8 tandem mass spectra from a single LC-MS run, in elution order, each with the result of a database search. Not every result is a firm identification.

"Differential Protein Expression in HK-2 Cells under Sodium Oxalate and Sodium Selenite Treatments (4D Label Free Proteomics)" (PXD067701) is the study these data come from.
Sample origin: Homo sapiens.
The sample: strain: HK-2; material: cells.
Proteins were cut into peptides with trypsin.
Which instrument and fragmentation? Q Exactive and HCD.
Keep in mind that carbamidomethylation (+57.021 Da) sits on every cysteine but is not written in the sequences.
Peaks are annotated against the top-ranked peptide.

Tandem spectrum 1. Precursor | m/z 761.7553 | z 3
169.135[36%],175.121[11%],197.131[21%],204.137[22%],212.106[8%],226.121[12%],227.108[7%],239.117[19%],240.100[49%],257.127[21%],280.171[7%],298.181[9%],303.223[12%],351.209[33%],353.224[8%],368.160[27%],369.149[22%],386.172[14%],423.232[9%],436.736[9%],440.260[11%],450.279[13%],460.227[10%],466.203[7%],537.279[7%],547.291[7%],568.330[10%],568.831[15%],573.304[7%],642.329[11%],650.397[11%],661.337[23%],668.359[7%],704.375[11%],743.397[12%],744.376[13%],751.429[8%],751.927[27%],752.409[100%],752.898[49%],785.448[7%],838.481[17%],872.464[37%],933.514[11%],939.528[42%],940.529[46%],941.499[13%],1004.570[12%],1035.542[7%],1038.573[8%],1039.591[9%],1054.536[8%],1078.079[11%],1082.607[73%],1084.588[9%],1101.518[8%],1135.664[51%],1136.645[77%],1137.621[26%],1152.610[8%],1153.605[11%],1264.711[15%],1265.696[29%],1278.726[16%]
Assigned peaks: 204.137: y2 | 941.499: b8 | 1078.079: y20++
First choice: KFEEPRPGFHGVLGINSITGK (low)

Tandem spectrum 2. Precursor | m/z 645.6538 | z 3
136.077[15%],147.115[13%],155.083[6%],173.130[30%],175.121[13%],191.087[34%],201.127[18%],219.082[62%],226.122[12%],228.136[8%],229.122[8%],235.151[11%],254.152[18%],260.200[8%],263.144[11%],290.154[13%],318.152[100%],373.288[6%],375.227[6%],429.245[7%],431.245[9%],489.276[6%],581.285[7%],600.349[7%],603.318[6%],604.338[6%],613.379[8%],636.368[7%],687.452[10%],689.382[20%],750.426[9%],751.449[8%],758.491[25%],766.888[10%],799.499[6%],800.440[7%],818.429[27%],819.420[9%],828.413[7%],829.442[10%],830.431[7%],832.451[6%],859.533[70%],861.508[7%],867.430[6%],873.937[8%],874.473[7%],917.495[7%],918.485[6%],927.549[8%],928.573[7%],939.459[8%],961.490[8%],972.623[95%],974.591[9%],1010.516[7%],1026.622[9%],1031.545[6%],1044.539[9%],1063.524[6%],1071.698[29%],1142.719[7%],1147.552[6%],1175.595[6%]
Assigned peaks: 175.121: y1 | 689.382: y5 | 818.429: y6 | 917.495: y7 | 1031.545: y8
First choice: FSNNPALCNVESIQWR (high)
Bond coverage: 5 of 15
From protein: Epidermal growth factor receptor (EGFR, P00533)

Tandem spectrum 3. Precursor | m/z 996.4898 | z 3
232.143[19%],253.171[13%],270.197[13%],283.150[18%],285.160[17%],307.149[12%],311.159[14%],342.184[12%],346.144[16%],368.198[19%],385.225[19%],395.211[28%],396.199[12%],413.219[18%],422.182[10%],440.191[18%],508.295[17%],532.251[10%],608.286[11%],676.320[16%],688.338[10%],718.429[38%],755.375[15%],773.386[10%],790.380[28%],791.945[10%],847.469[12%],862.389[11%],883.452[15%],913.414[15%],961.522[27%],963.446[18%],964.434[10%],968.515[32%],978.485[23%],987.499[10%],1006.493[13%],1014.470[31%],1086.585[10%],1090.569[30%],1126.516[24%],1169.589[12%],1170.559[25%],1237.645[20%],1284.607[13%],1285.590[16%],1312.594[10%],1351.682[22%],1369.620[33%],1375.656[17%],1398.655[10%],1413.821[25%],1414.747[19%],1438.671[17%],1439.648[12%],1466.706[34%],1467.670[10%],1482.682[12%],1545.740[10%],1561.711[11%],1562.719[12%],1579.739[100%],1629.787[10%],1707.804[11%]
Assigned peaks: 253.171: b2-NH3 | 270.197: b2 | 307.149: y2 | 342.184: ANGV internal | 422.182: y3 | 608.286: y5 | 688.338: b11++ | 773.386: b13++ | 862.389: y17-H2O++ | 913.414: y8 | 978.485: b18-H2O++ | 987.499: b18++ | 1014.470: y9 | 1086.585: b9 | 1170.559: y11 | 1284.607: y12 | 1375.656: b11 | 1482.682: y15-NH3 | 1545.740: b13
First choice: LRPPYQISMCELGSANGVTSAFSVDCK (high)
Bond coverage: 11 of 26
From protein: Vesicle-trafficking protein SEC22a (SEC22A, Q96IW7)

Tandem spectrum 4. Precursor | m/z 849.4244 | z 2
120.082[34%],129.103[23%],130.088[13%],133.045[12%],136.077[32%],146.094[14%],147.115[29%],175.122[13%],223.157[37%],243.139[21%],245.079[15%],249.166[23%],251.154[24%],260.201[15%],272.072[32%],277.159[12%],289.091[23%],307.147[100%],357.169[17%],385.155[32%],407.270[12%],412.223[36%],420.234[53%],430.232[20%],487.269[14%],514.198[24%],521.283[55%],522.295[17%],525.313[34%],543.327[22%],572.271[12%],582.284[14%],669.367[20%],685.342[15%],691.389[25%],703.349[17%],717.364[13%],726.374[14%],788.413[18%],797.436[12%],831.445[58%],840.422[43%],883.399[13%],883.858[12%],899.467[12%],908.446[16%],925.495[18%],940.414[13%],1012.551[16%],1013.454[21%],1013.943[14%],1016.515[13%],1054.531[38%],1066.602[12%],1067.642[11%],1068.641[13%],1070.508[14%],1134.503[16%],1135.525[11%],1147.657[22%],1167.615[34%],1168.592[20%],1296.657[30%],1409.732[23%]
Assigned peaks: 120.082: Imm-F | 129.103: y1-H2O | 130.088: y1-NH3 | 133.045: Imm-C(cam) | 147.115: y1 | 260.201: y2 | 272.072: b2-NH3 | 385.155: b3-NH3 | 407.270: y3 | 514.198: b4-NH3 | 522.295: y4 | 669.367: y5 | 797.436: y6 | 840.422: precursor-H2O++ | 883.399: b7-H2O | 925.495: y7 | 1054.531: y8 | 1167.615: y9 | 1296.657: y10 | 1409.732: y11
First choice: QCIELEQQFDFLK (very high)
Bond coverage: 11 of 12
From protein: Dr1-associated corepressor (DRAP1, Q14919)

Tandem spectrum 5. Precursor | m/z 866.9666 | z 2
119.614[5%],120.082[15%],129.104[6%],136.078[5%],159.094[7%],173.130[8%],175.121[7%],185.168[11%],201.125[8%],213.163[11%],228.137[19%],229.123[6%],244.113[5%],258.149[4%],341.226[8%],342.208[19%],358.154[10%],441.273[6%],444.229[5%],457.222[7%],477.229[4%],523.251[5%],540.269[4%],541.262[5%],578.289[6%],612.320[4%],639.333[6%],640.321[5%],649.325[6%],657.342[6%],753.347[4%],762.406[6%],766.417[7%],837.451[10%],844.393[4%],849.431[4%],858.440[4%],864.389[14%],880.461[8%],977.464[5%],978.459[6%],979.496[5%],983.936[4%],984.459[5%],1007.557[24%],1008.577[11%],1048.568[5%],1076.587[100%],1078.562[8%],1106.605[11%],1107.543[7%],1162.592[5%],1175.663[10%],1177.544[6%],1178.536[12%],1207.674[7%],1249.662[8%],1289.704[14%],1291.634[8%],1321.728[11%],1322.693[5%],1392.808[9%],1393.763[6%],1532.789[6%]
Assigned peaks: 136.078: Imm-Y | 159.094: Imm-W | 173.130: a2 | 175.121: y1 | 201.125: b2 | 258.149: b3 | 342.208: LVE internal | 358.154: GWN internal | 444.229: b4 | 457.222: VGWN internal | 540.269: b5-H2O | 639.333: b6-H2O | 640.321: b6-NH3 | 657.342: b6 | 858.440: precursor-NH3++ | 880.461: y8 | 1076.587: y10 | 1175.663: y11 | 1289.704: y12 | 1532.789: y14
First choice: TVGWNVPVGYLVESGR (high)
Bond coverage: 7 of 15
From protein: Melanotransferrin (MELTF, P08582)

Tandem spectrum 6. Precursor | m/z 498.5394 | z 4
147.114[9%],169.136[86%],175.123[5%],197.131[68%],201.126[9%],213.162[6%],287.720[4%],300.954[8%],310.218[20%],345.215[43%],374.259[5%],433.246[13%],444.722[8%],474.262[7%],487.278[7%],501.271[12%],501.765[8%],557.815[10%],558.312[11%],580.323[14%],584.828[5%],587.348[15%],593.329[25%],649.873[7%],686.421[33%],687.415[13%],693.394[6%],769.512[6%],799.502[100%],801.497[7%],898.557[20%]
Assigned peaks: 147.114: y1 | 433.246: y4 | 444.722: b8++ | 501.271: b9++ | 557.815: b10++ | 558.312: b10++ 13C | 580.323: y5 | 593.329: b11++ | 649.873: b12++ | 693.394: y6
First choice: KDDAHALHLLALLFSAQK (high)
Bond coverage: 8 of 17
From protein: Tetratricopeptide repeat protein 7A (TTC7A, Q9ULT0)

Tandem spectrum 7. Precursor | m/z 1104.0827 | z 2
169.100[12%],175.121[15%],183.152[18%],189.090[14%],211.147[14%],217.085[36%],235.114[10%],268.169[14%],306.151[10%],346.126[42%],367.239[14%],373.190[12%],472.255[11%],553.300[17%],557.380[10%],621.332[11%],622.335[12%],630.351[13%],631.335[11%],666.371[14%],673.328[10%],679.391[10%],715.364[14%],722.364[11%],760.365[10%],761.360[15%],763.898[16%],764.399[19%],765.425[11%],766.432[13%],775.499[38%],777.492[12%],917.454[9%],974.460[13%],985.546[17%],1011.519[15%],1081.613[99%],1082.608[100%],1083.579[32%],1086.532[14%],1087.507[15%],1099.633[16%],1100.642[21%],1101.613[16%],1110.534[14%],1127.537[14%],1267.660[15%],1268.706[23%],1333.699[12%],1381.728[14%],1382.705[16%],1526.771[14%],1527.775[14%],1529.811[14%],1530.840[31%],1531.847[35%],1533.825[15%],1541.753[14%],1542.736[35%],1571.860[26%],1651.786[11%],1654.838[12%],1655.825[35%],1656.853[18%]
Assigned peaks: 175.121: y1 | 553.300: b6 | 666.371: b7 | 1081.613: y10 | 1082.608: y10 13C | 1267.660: y11 | 1381.728: y12 | 1541.753: y13 | 1654.838: y14
First choice: GEPLGVICNWPPALESALQR (high)
Bond coverage: 6 of 19
From protein: Disco-interacting protein 2 homolog B (DIP2B, Q9P265)

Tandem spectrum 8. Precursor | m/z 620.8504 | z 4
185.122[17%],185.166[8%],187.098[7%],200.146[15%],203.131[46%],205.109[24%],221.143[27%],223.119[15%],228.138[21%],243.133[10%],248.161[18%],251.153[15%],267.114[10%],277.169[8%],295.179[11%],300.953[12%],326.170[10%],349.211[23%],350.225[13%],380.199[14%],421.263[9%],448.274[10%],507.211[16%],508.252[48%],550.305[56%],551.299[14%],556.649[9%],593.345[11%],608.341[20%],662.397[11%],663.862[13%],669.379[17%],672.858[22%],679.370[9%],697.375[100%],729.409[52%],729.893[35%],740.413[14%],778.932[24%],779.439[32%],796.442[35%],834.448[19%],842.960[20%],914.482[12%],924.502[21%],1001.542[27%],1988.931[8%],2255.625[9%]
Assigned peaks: 228.138: VQ internal | 248.161: y2 | 251.153: b2 | 349.211: y3 | 350.225: b3 | 421.263: b4 | 448.274: y4 | 550.305: b5 | 608.341: y11++ | 662.397: y6 | 663.862: y12-H2O++ | 669.379: a6 | 672.858: y12++ | 679.370: b6-H2O | 697.375: b6 | 729.409: y13++ | 740.413: b13++ | 778.932: y14++ | 779.439: y14++ 13C | 796.442: b7 | 834.448: y15-NH3++ | 842.960: y15++ | 914.482: y8 | 924.502: b8 | 1001.542: y9
First choice: HLVAEFVQVLETLSHDTLVTTK (very high)
Bond coverage: 16 of 21
From protein: CCAAT/enhancer-binding protein zeta (CEBPZ, Q03701)